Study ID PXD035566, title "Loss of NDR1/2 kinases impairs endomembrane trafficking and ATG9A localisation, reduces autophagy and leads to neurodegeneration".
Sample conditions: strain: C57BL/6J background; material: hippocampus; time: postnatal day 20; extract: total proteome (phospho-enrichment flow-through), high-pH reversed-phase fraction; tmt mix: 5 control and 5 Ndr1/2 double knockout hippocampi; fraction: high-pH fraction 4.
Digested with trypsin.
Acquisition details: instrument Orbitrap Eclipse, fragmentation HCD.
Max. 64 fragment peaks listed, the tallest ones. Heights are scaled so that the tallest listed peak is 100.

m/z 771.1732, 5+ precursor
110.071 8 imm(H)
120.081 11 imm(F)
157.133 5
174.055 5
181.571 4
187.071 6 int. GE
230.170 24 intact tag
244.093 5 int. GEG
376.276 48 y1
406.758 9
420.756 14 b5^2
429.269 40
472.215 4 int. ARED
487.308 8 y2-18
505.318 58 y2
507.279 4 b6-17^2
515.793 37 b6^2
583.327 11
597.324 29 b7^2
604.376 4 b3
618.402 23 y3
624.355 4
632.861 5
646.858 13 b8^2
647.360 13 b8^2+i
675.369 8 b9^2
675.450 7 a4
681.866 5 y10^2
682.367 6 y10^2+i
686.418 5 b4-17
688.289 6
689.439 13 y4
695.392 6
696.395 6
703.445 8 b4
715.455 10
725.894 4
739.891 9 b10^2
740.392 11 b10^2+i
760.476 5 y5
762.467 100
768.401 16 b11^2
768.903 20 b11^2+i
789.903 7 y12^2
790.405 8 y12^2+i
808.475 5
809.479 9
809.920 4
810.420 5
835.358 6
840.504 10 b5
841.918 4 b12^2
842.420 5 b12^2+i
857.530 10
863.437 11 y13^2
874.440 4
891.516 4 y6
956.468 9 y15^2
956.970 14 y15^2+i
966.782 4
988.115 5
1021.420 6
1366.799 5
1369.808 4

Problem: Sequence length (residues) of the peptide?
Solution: 29 residues long.

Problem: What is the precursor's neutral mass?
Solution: 3850.830 Da, i.e. (m/z − 1.00728) × 5.

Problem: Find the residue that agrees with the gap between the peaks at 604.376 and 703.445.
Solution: The two peaks differ by 99.069; this matches valine (V), residue mass 99.068.

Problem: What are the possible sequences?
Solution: (tmt)-RAFVHW(kyn)YVGEGM(ox)EEGEFSEAREDMAALEK(tmt)
Reliability: 90%
Next best: -